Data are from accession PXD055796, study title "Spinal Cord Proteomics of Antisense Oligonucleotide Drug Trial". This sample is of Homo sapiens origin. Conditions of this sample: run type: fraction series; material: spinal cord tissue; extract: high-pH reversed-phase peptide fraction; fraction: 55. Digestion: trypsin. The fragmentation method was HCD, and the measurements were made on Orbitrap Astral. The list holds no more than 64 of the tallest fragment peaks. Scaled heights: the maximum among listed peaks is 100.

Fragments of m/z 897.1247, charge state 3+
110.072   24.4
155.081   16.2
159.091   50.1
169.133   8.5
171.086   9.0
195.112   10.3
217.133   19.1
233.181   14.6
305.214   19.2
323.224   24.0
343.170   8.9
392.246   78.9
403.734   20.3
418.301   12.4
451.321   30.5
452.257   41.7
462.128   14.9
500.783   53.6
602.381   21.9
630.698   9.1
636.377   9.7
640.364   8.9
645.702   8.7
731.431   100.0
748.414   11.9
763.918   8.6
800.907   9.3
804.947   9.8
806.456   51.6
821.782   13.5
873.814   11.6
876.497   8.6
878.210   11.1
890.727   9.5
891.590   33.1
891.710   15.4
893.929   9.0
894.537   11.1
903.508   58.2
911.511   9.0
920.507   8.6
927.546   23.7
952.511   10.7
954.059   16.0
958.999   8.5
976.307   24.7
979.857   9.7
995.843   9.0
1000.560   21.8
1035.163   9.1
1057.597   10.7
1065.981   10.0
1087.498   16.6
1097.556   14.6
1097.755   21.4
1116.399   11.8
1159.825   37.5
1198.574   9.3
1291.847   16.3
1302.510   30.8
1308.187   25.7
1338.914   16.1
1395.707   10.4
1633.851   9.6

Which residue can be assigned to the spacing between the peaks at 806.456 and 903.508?
gap=97.052; residue=proline (P); residue mass=97.053

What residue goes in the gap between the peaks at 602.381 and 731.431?
Gap 129.050: glutamate (E), residue mass 129.043.

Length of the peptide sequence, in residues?
19 amino acid residues.

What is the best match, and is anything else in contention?
1) (+304.21)-SPLEPVC(+57.02)EDGPFGPPPEEK(+304.21), firm, 99%

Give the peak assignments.
155.081 internal-GP; 195.112 internal-PP; 305.214 cleaved tag; 392.246 b1; 403.734 y4^2+; 451.321 y1; 452.257 y5^2+; 462.128 internal-C(+57.02)EDG; 500.783 y6^2+; 602.381 b3; 731.431 b4; 806.456 y4; 903.508 y5; 927.546 b6; 1000.560 y6

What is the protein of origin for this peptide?
TBC1 domain family member 1 (TBC1D1, Q86TI0), residues 695 to 713.

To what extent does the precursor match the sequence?
The theoretical value, m/z 897.1273, yields a relative error of -3.0 ppm.

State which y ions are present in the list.
y1, y4, y5 and y6.

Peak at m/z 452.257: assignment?
Ion: y5^2+. m/z: 452.257. Corresponds to the last 5 residues (PPEEK), charge 2+.